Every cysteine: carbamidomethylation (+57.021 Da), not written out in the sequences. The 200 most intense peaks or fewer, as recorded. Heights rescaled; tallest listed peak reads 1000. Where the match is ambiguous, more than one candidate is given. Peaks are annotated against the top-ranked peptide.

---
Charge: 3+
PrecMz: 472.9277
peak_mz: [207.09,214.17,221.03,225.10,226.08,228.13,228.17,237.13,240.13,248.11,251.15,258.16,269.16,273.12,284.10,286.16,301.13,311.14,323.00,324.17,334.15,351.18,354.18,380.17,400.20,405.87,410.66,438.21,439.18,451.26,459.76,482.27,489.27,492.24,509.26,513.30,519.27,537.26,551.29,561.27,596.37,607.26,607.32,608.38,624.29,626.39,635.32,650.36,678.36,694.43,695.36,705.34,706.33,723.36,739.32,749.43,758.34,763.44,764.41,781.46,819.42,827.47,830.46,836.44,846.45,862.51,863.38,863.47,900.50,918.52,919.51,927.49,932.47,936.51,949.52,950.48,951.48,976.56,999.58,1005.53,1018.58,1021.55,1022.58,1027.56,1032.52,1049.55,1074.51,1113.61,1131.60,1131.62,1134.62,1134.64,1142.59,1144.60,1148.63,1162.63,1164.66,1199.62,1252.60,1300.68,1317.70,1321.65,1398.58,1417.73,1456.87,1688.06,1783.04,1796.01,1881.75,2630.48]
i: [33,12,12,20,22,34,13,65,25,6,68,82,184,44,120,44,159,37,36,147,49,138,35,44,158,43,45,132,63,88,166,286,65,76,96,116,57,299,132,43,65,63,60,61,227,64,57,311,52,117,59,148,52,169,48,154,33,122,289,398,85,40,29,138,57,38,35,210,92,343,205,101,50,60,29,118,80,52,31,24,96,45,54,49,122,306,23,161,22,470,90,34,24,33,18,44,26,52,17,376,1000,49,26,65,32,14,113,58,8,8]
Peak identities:
207.09: internal HS-H2O
225.10: internal HS
237.13: internal VH
258.16: a_2+
269.16: y_2+
286.16: b_2+
324.17: internal VHS
351.18: internal NVH
400.20: b_3+
438.21: internal NVHS
451.26: y_8-NH3++
459.76: y_8++
482.27: y_4+
537.26: internal WNVH
650.36: y_11-H2O++
694.43: y_6+
705.34: b_6-H2O+
706.33: b_6-NH3+
723.36: b_6+
763.44: y_7-H2O+
781.46: y_7+
900.50: y_8-H2O+
918.52: y_8+
919.51: y_8+ isotope
999.58: y_9-H2O+
1032.52: b_9-NH3+
1049.55: b_9+
1113.61: y_10-H2O+
1131.60: b_10-NH3+
1131.62: y_10+
1148.63: b_10+
1300.68: y_11-NH3+
1317.70: y_11+
Rank 1: VWNVHSVLNVLH (confidence 0.95)
Formula: C66H101N19O16
Mass error: -4.3 ppm
Intensity explained: 57%
Cleavages seen: 9 of 11
Protein match: Eukaryotic translation initiation factor 3 subunit L (Eif3l, Q8QZY1)
Residues: 221-232
Observed mass: 1415.761 Da
Stretches of unproven order: V7-L8, L11-H12

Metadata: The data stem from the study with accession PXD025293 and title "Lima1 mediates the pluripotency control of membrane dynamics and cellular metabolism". The origin of the sample is Mus musculus. Recorded for this sample: treatment: proximity-dependent biotinylation of Lima1 interactors; extract: anti-biotin antibody enrichment of biotinylated peptides. Digestion: trypsin. Spectrometer: timsTOF Pro. Multiply charged fragments may be listed at their singly charged m/z, since the data were charge-deconvoluted.